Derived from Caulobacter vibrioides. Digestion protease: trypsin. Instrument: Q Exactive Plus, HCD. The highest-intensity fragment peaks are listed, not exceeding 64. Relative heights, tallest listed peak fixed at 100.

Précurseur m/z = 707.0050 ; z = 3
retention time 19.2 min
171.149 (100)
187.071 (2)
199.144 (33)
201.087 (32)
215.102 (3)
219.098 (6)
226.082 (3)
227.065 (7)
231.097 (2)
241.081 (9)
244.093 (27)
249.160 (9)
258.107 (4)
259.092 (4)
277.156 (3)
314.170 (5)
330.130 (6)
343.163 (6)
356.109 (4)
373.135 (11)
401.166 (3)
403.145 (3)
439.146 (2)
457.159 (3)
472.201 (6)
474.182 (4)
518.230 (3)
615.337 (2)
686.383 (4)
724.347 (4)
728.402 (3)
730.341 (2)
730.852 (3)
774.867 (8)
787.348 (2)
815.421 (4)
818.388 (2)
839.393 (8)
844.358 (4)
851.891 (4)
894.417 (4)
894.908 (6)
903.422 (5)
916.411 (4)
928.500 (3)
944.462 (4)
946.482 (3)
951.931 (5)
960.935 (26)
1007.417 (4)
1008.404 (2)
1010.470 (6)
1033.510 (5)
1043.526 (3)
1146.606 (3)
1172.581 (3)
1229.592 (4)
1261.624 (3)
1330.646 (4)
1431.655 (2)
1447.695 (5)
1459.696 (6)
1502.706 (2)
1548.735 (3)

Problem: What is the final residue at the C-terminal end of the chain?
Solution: A (alanine).

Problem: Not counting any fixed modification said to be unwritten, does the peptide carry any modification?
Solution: No, none.

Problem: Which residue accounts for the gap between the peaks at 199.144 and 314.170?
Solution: The difference is 115.026, which corresponds to aspartate (D), residue mass 115.027.

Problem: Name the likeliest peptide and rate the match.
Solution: VVDQETGEDLSKKEAAAEEA, 99%

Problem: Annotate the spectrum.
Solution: 219.098: y2, 818.388: y8, 946.482: y9, 1033.510: y10, 1146.606: y11, 1261.624: y12, 1447.695: y14, 724.347: y14(2+), 1548.735: y15, 774.867: y15(2+), 839.393: y16(2+), 903.422: y17(2+), 960.935: y18(2+), 1010.470: y19(2+), 199.144: b2, 314.170: b3, 201.087: y2-18, 330.130: y3-18, 401.166: y4-18, 472.201: y5-18, 894.417: y17-18(2+), 894.908: y17-17(2+), 951.931: y18-18(2+), 171.149: a2, 187.071: int GE, 215.102: int VD, 231.097: int ET, 241.081: int EE-18, 244.093: int DQ, 258.107: int QE, 259.092: int EE, 343.163: int VDQ, 373.135: int DQE, 403.145: int TGED, 474.182: int DQET

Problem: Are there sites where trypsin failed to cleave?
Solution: 2, namely after K12 and K13.